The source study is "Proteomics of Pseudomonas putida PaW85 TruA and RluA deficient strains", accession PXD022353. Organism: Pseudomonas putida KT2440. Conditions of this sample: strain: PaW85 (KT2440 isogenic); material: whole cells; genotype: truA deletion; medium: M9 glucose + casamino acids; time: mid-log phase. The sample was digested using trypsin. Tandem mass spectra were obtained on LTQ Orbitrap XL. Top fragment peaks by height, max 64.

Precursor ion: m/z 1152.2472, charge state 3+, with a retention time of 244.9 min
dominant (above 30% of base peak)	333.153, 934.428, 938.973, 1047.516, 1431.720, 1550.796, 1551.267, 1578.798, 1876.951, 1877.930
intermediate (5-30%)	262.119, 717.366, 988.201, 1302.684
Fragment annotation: {"934.428": "y8", "1047.516": "y9", "1550.796": "y13", "1876.951": "y16", "938.973": "y16^2", "1431.720": "y25^2", "262.119": "b2", "333.153": "b3", "1578.798": "b14"}
Best candidate: FNAFIMQKLEEAGVPTQFDKLLGDNEC(+57.02)LVK [low]
Precursor neutral mass: 3453.720 Da